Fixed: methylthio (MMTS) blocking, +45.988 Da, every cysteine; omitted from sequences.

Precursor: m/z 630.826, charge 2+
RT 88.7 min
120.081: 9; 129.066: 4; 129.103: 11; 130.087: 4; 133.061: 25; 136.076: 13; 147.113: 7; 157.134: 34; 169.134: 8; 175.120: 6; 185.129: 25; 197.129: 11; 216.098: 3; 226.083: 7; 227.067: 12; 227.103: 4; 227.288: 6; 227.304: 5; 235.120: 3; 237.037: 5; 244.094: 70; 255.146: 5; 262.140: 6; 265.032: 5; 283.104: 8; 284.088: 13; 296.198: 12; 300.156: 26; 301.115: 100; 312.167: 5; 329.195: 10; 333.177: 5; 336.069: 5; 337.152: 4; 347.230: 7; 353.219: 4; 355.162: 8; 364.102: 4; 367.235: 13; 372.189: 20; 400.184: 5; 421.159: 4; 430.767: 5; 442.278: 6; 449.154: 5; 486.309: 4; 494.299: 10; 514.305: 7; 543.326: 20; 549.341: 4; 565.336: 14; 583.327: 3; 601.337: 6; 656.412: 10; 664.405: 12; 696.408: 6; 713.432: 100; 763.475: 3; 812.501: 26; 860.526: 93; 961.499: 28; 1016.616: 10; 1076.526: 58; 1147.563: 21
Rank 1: LADCVGLTLGPR (99%)
Precursor neutral mass: 1259.637 Da | Stretches of unproven order: G10-P11
Labelled peaks: 175.120 y1; 329.195 y3; 442.278 y4; 543.326 y5; 656.412 y6; 713.432 y7; 812.501 y8; 961.499 y9; 1076.526 y10; 1147.563 y11; 185.129 b2; 300.156 b3; 449.154 b4; 255.146 y2-NH3; 312.167 y3-NH3; 696.408 y7-NH3; 157.134 a2; 421.159 a4; 336.069 int ADC; 364.102 int DCV

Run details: The analysed material came from Arabidopsis thaliana. Experimental condition: strain: Col-0; material: seedlings, 7-day-old; extract: streptavidin pull-down of biotinylated proteins, on-bead trypsin digest. The digestion used trypsin. Spectra were recorded on Orbitrap Exploris 480 using HCD fragmentation.